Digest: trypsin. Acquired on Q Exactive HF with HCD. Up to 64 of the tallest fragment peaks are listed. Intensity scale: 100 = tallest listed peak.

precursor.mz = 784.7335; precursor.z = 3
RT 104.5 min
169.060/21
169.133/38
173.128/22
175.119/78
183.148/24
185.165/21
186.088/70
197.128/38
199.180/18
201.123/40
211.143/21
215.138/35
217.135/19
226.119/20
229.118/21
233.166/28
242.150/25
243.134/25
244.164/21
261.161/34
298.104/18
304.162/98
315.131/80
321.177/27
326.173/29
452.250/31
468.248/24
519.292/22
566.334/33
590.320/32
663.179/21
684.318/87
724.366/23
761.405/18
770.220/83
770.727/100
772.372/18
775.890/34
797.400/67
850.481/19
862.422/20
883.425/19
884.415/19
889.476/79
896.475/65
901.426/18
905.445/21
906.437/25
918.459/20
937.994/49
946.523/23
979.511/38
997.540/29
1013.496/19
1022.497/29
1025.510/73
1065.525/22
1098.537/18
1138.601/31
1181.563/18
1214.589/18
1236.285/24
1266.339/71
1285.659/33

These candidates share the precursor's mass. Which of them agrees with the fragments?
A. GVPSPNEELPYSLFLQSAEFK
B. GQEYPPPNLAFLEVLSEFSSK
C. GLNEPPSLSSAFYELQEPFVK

Pick B, GQEYPPPNLAFLEVLSEFSSK. Matched b and y ion counts: 1 for A, 13 for B and 1 for C.

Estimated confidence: 99%
Fragment assignments: y6 (684.318), b3 (315.131), y16^2+ (889.476), y9 (1025.510), b2 (186.088), y7 (797.400), y8 (896.475), y17^2+ (937.994), y11 (1285.659), y10 (1138.601), y3 (321.177), y4 (468.248), int. PPPNL (519.292), b2-NH3 (169.060), b11 (1214.589), b3-NH3 (298.104)